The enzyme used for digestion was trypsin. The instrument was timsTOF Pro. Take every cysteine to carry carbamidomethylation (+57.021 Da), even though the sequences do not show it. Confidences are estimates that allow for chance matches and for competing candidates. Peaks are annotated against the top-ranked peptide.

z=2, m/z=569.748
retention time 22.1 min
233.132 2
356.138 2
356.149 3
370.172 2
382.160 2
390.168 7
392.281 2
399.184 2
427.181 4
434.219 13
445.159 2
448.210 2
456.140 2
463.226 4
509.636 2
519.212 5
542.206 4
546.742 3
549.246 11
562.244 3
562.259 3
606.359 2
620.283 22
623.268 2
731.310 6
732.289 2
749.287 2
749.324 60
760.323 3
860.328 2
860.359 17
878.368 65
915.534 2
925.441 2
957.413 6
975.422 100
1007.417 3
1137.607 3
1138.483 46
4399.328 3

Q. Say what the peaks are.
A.
* 975.42 = y8
* 878.37 = y7
* 749.32 = y6
* 1138.48 = prec
* 620.28 = y5
* 860.36 = y7-H2O
* 434.22 = y3
* 549.25 = y4
* 390.17 = b3
* 957.41 = y8-H2O
* 731.31 = y6-H2O
* 519.21 = b4
* 427.18 = int(PEEA)
* 542.21 = int(PEEAD)
* 356.15 = int(PEE)
* 233.13 = a2
* 445.16 = int(EEAD)

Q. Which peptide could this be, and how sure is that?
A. YPEEADVCR
Estimated confidence: secure, 99%

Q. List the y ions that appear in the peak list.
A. y3, y4, y5, y6, y7 and y8.